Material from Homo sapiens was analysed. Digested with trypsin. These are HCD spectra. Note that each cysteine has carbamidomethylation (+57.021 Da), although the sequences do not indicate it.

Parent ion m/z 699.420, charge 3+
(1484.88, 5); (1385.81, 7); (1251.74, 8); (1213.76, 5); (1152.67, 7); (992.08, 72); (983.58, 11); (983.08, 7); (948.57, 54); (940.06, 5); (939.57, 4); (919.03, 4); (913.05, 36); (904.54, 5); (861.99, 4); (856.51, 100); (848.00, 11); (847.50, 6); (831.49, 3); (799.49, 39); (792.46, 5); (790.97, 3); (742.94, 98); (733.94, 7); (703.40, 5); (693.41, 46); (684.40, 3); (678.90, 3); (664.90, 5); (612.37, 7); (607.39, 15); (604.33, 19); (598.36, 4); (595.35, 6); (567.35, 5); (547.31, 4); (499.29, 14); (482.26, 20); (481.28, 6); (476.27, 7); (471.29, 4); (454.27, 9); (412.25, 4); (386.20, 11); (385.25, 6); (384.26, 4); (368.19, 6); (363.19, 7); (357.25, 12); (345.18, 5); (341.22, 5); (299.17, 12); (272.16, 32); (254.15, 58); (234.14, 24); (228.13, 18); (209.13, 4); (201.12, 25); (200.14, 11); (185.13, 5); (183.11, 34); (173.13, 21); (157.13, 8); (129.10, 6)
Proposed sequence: ISALNIVGDLLRKVGALESK
Match confidence: secure
Mods: none
Theoretical neutral mass: 2095.2365 Da
Share of listed intensity explained: 94%
Annotated peaks: 129.10 (y1-H2O) | 157.13 (internal AL-CO) | 173.13 (a2) | 183.11 (b2-H2O) | 185.13 (internal AL) | 200.14 (internal LN-CO) | 201.12 (b2) | 228.13 (internal LN) | 234.14 (y2) | 254.15 (b3-H2O) | 272.16 (b3) | 299.17 (internal ALN) | 341.22 (internal LNI) | 345.18 (y3-H2O) | 357.25 (a4) | 363.19 (y3) | 385.25 (b4) | 386.20 (internal SALN) | 412.25 (internal ALNI) | 471.29 (a5) | 476.27 (y4) | 481.28 (b5-H2O) | 482.26 (b5-NH3) | 499.29 (b5) | 547.31 (y5) | 595.35 (b6-NH3) | 604.33 (y6) | 607.39 (y11^2+) | 612.37 (b6) | 664.90 (y12^2+) | 684.40 (y13-H2O^2+) | 693.41 (y13^2+) | 703.40 (y7) | 733.94 (y14-H2O^2+) | 742.94 (y14^2+) | 790.97 (y15-NH3^2+) | 799.49 (y15^2+) | 831.49 (y8) | 847.50 (y16-H2O^2+) | 848.00 (y16-NH3^2+) | 856.51 (y16^2+) | 904.54 (y17-NH3^2+) | 913.05 (y17^2+) | 939.57 (y18-H2O^2+) | 940.06 (y18-NH3^2+) | 948.57 (y18^2+) | 983.08 (y19-H2O^2+) | 983.58 (y19-NH3^2+) | 992.08 (y19^2+) | 1213.76 (y11) | 1385.81 (y13) | 1484.88 (y14)